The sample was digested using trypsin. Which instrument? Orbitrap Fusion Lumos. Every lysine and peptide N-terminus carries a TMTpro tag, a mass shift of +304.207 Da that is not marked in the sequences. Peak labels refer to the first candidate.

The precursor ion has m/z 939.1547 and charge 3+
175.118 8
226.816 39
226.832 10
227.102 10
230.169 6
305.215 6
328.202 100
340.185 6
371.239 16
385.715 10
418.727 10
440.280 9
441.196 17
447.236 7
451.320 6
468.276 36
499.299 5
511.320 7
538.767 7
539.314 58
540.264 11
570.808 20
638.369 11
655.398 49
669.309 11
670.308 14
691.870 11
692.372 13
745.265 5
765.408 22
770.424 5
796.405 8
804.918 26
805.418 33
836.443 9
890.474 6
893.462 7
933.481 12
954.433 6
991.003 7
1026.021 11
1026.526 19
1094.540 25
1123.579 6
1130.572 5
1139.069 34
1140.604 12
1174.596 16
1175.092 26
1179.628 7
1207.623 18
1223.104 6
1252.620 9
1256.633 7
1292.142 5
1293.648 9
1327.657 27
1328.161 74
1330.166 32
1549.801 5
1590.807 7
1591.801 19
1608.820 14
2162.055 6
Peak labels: 175.12 y1+ +R, 371.24 y3+ +PV, 655.40 y5+ +QR, 328.20 y5++, 770.42 y6+ +D, 385.72 y6++, 1140.60 y10+, 570.81 y10++, 691.87 y12++ +IE, 1608.82 y14+ +PE, 804.92 y14++, 933.48 y17++ +SGI, 1026.02 y20++ +AGG, 1139.07 y22++ +PE, 1174.60 y23++ +A, 468.28 b1+ +Y, 539.31 b2+ +A, 765.41 b4+ +PE, 836.44 b5+ +A, 893.46 b6+ +G, 1094.54 b9+ +GSG, 1207.62 b10+ +I, 1223.10 b21++, 638.37 y5-NH3+, 1123.58 y10-NH3+, 1252.62 y11-NH3+, 1590.81 y14-H2O+, 1591.80 y14-NH3+, 796.41 y14-NH3++, 440.28 a1+, 511.32 a2+, 1179.63 a10+, 227.10 internal PE, 340.19 internal IPE, 305.22 intact tag, 692.37 y12++ M+1, 805.42 y14++ M+1, 1026.53 y20++ M+1, 1175.09 y23++ M+1
Leading candidate: YAPEAGGSGIPEIEGALEDQRPVR (0.99)
Modified residues: only the fixed ones
Precursor mass error: -1.8 ppm
Intensity explained: 68%
Backbone bonds with an ion: 14 of 23
Neutral mass: 2814.442 Da
Order not shown by the fragments: P3-E4, S8-G9, P11-E12, I13-E14, G15-E18, Q20-R21, P22-V23